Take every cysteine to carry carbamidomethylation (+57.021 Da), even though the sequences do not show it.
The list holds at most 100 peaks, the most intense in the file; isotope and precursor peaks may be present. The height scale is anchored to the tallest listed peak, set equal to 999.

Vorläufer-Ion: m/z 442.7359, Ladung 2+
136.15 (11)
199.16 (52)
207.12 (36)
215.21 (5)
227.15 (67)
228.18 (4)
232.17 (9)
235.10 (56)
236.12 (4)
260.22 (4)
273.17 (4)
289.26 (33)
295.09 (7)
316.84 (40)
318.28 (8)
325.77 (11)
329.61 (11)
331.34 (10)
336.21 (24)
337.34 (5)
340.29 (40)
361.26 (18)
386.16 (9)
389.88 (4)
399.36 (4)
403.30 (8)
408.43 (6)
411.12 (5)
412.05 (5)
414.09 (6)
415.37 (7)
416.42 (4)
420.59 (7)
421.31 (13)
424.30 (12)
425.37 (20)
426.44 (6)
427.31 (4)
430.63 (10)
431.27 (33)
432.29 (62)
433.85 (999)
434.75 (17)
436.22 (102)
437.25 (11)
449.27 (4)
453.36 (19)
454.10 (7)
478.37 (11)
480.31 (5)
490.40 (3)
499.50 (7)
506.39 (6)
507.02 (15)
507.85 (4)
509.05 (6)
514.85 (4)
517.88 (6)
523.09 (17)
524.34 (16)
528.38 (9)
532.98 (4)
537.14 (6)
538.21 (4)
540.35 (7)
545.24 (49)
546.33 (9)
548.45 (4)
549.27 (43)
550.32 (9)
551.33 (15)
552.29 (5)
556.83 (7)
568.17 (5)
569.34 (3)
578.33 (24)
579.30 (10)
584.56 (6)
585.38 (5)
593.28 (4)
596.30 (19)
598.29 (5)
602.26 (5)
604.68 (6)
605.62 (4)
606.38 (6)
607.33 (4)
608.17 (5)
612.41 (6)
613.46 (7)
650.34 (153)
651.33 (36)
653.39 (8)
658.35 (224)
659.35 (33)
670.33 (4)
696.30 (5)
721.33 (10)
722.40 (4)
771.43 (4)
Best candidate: YATLFGGR
ID confidence: 99%
PTMs: none; Theoretical neutral mass: 883.4552 Da; Precursor mass error: +2.3 ppm; Explained intensity: 58%; Stretches of unproven order: Y1-A2, G6-R8
Assigned peaks:
207.12	a2
235.10	b2
289.26	y3
336.21	b3
431.27	b4-H2O
433.85	prec-H2O 2+
436.22	y4
437.25	y4 13C
549.27	y5
550.32	y5 13C
578.33	b5-H2O
579.30	b5-H2O 13C
650.34	y6
651.33	y6 13C

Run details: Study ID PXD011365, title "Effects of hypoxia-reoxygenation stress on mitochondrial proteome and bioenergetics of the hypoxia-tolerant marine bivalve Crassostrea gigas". This one is from Magallana gigas. Recorded for this sample: material: gill mitochondria; extract: phosphoprotein-enriched mitochondrial proteins. Proteolysis was carried out with trypsin. Fragment masses are of low resolution, good to about 0.5 m/z.